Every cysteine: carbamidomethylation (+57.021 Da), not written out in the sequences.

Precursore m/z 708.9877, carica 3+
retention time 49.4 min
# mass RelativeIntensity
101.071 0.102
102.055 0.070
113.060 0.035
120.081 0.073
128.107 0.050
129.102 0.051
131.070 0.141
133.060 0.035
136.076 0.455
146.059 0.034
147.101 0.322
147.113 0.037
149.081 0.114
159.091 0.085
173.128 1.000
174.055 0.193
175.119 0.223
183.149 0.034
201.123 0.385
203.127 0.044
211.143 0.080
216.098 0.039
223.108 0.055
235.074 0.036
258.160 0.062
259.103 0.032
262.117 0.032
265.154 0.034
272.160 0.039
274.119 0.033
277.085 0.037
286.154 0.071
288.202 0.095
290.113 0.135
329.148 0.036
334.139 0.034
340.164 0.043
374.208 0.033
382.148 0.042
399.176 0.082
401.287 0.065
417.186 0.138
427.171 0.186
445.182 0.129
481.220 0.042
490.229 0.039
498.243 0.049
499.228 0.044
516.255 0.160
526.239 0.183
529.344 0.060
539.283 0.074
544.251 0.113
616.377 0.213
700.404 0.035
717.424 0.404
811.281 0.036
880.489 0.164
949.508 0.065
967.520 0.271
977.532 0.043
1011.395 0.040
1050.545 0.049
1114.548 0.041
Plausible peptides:
* TVAW[Dioxidation]YDNEM[Oxidation]SYTSQLIR	0.90
Monoisotopic mass: 2123.9470 Da; Share of listed intensity explained: 58%; Precursor neutral mass: 2123.941 Da; Order not fixed by the main ion series: T1-V2, Y5-E8
Labelled peaks: [(173.128, "a(2)"), (136.076, "Imm-Y"), (717.424, "y(6)"), (201.123, "b(2)"), (967.520, "y(8)"), (175.119, "y(1)"), (616.377, "y(5)"), (880.489, "y(7)"), (290.113, "internal AW[Dioxidation]"), (101.071, "Imm-Q"), (288.202, "y(2)"), (159.091, "Imm-W"), (102.055, "Imm-E"), (401.287, "y(3)"), (949.508, "y(8)-H2O"), (529.344, "y(4)"), (1114.548, "y(9)"), (1011.395, "b(8)"), (272.160, "b(3)"), (490.229, "b(4)"), (216.098, "internal SQ"), (277.085, "internal EM[Oxidation]"), (235.074, "internal M[Oxidation]S"), (700.404, "y(6)-NH3"), (262.117, "internal AW[Dioxidation]-CO")]

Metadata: The proteins underwent trypsin digestion. Mass spectrometer: Q Exactive HF. Fragmentation method: HCD.